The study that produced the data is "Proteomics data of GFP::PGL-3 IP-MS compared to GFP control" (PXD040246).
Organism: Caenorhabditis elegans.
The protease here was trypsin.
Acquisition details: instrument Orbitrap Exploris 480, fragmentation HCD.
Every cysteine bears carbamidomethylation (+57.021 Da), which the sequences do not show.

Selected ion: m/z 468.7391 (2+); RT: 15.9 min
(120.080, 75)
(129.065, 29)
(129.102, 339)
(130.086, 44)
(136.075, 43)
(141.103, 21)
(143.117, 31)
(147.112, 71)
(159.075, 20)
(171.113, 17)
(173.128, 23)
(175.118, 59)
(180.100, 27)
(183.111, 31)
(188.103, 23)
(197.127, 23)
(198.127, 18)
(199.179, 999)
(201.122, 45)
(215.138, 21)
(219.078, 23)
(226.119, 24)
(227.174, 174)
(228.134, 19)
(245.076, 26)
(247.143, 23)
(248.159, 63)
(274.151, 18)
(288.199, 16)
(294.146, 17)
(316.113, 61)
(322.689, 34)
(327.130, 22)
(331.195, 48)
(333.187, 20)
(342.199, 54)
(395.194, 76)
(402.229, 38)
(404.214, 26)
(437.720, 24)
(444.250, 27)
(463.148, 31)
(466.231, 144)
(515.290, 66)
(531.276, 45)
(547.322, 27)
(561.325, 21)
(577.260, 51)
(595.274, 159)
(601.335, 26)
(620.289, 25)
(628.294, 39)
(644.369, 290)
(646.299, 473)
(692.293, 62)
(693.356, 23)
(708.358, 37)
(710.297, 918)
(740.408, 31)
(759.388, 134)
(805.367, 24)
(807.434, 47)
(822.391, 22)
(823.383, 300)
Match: LLDEAM(+15.99)TK (99%)
Chemical formula: C39H69N9O15S
Calculated mass: 935.4634 Da
Precursor error: +0.3 ppm
Intensity explained: 75%
Bonds covered: 7 of 7
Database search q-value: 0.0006
Source protein: Dot/Icm T4SS effector (CELE_R05H10.3, G5EDL4)
Location: 66-73
Species: Caenorhabditis elegans
Order taken from the database: none
Peak identities: y1+ (147.112); y2+ (248.159); y3+ (395.194); y4+ (466.231); y5+ (595.274); y6+ (710.297); y7+ (823.383); b2+ (227.174); b3+ (342.199); y1-H2O+ (129.102); y1-NH3+ (130.086); y3-CH4SO+ (331.195); y5-CH4SO+ (531.276); y5-H2O+ (577.260); y6-CH4SO+ (646.299); y6-H2O+ (692.293); y7-CH4SO+ (759.388); y7-H2O+ (805.367); a2+ (199.179); int(AM(+15.99)) (219.078); int(DE) (245.076); int(DEA) (316.113); int(DEAM(+15.99)) (463.148)